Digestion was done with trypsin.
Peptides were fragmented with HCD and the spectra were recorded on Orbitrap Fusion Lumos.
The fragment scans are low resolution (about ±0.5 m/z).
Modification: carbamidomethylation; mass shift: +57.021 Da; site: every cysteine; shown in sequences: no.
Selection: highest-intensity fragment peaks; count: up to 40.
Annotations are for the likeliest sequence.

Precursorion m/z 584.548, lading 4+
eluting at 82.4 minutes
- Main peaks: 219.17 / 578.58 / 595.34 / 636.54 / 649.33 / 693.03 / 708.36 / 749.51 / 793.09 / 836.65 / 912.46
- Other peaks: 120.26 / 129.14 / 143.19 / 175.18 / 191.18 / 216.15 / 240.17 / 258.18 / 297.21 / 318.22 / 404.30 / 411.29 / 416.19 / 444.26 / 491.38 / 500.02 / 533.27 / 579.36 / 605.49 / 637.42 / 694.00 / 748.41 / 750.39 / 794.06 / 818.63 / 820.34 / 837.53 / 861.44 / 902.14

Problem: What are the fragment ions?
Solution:
- 175.18: y1
- 191.18: a2
- 219.17: b2
- 318.22: b3
- 404.30: y3
- 491.38: y4
- 500.02: y9^2 or y14^3
- 533.27: b5
- 578.58: y11^2
- 636.54: y12^2
- 649.33: y6
- 693.03: y13^2
- 748.41: y7
- 749.51: y14^2
- 793.09: y15^2
- 820.34: b8-H2O
- 836.65: y16^2
- 861.44: y8
- 902.14: y17^2

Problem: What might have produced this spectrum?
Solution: {"FAVSQMSSLLDSAHLVASSTQR": 0.99}

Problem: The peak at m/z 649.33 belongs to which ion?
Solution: m/z 649.33 corresponds to y6, i.e. the last 6 residues (ASSTQR), charge 1+.

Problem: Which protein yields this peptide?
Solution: AP-3 complex subunit delta-1 (Ap3d1, O54774), residues 454 to 475.